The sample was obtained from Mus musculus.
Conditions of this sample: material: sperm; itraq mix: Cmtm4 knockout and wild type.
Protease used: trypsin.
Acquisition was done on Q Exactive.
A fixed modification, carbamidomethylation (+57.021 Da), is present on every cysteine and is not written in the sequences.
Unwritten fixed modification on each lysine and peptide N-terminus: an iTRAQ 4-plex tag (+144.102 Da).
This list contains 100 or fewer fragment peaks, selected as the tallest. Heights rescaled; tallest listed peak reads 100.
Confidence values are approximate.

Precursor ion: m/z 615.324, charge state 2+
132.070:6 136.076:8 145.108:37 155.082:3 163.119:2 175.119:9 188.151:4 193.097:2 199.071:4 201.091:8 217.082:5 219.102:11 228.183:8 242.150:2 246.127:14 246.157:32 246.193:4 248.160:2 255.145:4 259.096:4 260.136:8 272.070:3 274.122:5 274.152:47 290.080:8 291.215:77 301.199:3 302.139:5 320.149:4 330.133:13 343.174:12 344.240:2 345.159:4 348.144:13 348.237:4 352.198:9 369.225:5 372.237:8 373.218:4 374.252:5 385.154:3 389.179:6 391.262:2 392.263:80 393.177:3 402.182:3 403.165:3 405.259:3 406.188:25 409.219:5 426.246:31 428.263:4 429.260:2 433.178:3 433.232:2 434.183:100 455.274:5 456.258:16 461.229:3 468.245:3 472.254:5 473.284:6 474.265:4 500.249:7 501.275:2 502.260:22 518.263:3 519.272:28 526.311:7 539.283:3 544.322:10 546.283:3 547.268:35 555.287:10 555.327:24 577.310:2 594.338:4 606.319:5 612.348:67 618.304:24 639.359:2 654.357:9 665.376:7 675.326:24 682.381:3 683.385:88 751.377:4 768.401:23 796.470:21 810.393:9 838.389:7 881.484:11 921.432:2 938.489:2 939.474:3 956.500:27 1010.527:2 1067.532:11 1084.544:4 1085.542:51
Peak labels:
ion	m/z
y(1)	291.215
y(2)	392.263
y(3)	555.327
y(4)	612.348
y(5)	683.385
y(6)	796.470
y(7)	956.500
b(1)	274.152
b(2)	434.183
b(3)	547.268
b(4)	618.304
b(5)	675.326
b(6)	838.389
y(2)-H2O	374.252
y(4)-H2O	594.338
y(5)-H2O	665.376
y(7)-H2O	938.489
y(7)-NH3	939.474
b(7)-H2O	921.432
a(1)	246.157
a(2)	406.188
a(3)	519.272
a(6)	810.393
parent-H2O^2	606.319
int IAG	242.150
int CI-CO	246.127
int CI	274.122
int CIA	345.159
int AGYT	393.177
int CIAG	402.182
immonium Y	136.076
intact tag	145.108
Candidate: ECIAGYTK
Posterior probability: 99%
PTMs: only the fixed ones | Monoisotopic mass: 1228.6365 Da | Cleavages seen: 7 of 7 | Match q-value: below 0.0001 | Protein match: Protein disulfide isomerase Creld2 (Creld2, Q9CYA0)